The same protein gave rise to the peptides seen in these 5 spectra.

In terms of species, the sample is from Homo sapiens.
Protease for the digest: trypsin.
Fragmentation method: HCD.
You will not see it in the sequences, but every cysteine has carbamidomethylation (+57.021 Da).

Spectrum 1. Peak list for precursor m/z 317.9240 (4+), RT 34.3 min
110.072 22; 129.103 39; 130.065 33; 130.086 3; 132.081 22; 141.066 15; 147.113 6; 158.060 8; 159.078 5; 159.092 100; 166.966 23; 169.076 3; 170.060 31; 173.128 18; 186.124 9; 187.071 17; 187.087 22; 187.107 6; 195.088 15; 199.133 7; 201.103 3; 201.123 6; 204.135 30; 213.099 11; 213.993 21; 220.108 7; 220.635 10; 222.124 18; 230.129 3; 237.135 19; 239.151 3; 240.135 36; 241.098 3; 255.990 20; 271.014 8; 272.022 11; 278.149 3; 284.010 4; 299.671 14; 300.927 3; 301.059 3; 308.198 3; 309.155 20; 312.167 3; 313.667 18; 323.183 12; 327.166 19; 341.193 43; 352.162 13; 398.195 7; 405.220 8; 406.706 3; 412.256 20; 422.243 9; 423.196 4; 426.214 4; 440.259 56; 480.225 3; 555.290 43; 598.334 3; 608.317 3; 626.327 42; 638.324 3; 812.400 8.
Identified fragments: 147.113 y1, 204.135 y2, 341.193 y3, 440.259 y4, 220.635 y4++, 555.290 y5, 278.149 y5++, 626.327 y6, 313.667 y6++, 812.400 y7, 406.706 y7++, 129.103 y1-H2O, 130.086 y1-NH3, 186.124 y2-H2O, 187.107 y2-NH3, 323.183 y3-H2O, 608.317 y6-H2O, 398.195 y7-NH3++, 239.151 b2-H2O, 240.135 b2-NH3, 327.166 b3-NH3, 159.078 int. AD-CO, 173.128 int. SL-CO, 187.071 int. AD, 195.088 int. HG, 201.123 int. SL, 237.135 int. VH, 352.162 int. DVH, 423.196 int. ADVH, 110.072 Imm-H, 159.092 Imm-W
Proposed sequence: QKSLWADVHGK
Certainty: secure

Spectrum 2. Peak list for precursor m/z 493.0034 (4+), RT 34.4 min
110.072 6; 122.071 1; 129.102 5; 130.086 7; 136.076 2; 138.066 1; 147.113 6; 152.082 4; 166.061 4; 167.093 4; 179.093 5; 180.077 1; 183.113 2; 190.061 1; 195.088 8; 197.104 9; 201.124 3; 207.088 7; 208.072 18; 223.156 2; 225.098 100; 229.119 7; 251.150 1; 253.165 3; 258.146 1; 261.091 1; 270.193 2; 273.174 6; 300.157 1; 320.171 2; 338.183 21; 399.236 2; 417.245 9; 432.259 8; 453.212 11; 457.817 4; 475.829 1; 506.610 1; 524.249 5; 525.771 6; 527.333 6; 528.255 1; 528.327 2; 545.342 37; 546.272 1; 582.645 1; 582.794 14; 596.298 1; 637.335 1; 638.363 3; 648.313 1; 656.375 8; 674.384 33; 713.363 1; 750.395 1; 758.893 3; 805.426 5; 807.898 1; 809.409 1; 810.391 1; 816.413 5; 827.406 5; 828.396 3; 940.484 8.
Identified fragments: 147.113 y1, 432.259 y3, 545.342 y4, 273.174 y4++, 674.384 y5, 805.426 y6, 758.893 y12++, 816.413 y13++, 225.098 b2, 338.183 b3, 453.212 b4, 524.249 b5, 637.335 b6, 525.771 b9++, 582.794 b10++, 648.313 b11++, 129.102 y1-H2O, 130.086 y1-NH3, 258.146 y2-H2O, 527.333 y4-H2O, 656.375 y5-H2O, 807.898 y13-NH3++, 207.088 b2-H2O, 320.171 b3-H2O, 197.104 a2, 201.124 int. ID-CO, 223.156 int. HI-CO, 229.119 int. ID, 251.150 int. HI, 261.091 int. ME, 270.193 int. LR, 300.157 int. IDA, 399.236 int. LRE, 528.255 int. REQN, 110.072 Imm-H
Proposed sequence: SHIDALREQNMELREK
Certainty: secure

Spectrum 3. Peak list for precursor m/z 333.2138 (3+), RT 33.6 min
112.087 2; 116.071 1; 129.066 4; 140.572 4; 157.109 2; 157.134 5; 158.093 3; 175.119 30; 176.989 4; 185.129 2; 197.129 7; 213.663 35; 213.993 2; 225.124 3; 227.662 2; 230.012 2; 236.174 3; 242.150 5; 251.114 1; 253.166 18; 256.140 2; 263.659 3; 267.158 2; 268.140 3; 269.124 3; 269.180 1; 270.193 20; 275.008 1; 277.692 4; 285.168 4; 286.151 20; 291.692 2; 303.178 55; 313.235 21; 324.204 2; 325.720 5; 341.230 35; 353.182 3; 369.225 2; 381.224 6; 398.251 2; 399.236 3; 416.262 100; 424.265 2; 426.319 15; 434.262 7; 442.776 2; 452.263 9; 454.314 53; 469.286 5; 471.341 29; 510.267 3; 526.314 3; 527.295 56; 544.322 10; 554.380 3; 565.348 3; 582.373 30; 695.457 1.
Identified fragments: 175.119 y1, 303.178 y2, 416.262 y3, 544.322 y4, 442.776 y7++, 270.193 b2, 341.230 b3, 454.314 b4, 227.662 b4++, 582.373 b5, 291.692 b5++, 695.457 b6, 157.109 y1-H2O, 158.093 y1-NH3, 285.168 y2-H2O, 286.151 y2-NH3, 398.251 y3-H2O, 399.236 y3-NH3, 526.314 y4-H2O, 527.295 y4-NH3, 434.262 y7-NH3++, 253.166 b2-NH3, 324.204 b3-NH3, 565.348 b5-NH3, 313.235 a3, 426.319 a4, 554.380 a5, 157.134 int. AL-CO, 185.129 int. AL, 242.150 int. LQ, 469.286 int. RALQ, 112.087 Imm-R-NH3
Proposed sequence: LRALQLQR
Certainty: secure

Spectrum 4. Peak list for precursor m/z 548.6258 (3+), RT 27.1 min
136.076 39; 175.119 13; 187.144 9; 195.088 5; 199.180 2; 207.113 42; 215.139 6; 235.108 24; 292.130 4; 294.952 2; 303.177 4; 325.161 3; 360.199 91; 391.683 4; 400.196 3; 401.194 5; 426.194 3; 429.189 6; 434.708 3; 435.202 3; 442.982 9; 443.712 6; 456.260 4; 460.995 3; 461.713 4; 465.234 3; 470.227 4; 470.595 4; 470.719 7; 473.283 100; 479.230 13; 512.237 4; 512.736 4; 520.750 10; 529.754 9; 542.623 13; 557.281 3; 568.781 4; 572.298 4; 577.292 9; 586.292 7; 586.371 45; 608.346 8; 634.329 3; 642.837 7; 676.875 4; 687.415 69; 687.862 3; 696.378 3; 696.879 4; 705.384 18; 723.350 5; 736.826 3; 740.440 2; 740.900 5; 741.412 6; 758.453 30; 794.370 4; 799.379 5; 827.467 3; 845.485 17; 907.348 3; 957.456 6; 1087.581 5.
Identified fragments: 175.119 y1, 303.177 y2, 360.199 y3, 473.283 y4, 586.371 y5, 687.415 y6, 758.453 y7, 845.485 y8, 1087.581 y10, 608.346 y11++, 676.875 y12++, 705.384 y13++, 470.595 y13+++, 740.900 y14++, 235.108 b2, 292.130 b3, 429.189 b4, 557.281 b5, 799.379 b7, 400.196 b7++, 443.712 b8++, 957.456 b9, 479.230 b9++, 529.754 b10++, 586.292 b11++, 642.837 b12++, 456.260 y4-NH3, 740.440 y7-H2O, 827.467 y8-H2O, 696.378 y13-H2O++, 391.683 b7-NH3++, 434.708 b8-H2O++, 435.202 b8-NH3++, 470.227 b9-H2O++, 470.719 b9-NH3++, 520.750 b10-H2O++, 577.292 b11-H2O++, 634.329 b12-NH3++, 207.113 a2, 401.194 a4, 542.623 precursor-H2O+++, 187.144 int. TL-CO, 195.088 int. GH, 215.139 int. TL, 136.076 Imm-Y, 696.879 y13-H2O++ isotope
Proposed sequence: YAGHKNQSATLLGQR
Certainty: secure

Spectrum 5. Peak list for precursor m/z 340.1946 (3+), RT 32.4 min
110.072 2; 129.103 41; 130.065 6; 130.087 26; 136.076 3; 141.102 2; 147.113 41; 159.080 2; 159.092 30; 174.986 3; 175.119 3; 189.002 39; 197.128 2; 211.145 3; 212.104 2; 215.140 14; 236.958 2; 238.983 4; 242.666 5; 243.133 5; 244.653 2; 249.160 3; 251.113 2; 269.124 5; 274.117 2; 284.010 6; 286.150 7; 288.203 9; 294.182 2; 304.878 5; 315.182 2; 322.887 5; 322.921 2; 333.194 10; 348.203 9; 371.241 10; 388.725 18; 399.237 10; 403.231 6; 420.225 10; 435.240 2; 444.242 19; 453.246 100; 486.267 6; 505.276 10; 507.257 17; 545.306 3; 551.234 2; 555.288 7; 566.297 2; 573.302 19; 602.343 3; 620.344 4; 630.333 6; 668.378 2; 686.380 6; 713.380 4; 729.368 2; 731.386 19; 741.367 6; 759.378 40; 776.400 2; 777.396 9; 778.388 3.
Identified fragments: 147.113 y1, 333.194 y2, 420.225 y3, 507.257 y4, 620.344 y5, 388.725 y6++, 453.246 y7++, 243.133 b2, 399.237 b3, 686.380 b6, 129.103 y1-H2O, 130.087 y1-NH3, 315.182 y2-H2O, 444.242 y7-H2O++, 668.378 b6-H2O, 215.140 a2, 371.241 a3, 274.117 int. SW, 286.150 int. ER, 486.267 int. ERIS, 159.092 Imm-W
Proposed sequence: IERISSWK
Certainty: secure

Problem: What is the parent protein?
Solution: T-complex protein 10A homolog 1 (TCP10L, Q8TDR4).

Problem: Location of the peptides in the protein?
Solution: QKSLWADVHGK (64-74), SHIDALREQNMELREK (77-92), LRALQLQR (93-100), YAGHKNQSATLLGQR (142-156), IERISSWK (172-179).

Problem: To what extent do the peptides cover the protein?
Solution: covered=58; length=215 residues; coverage=27%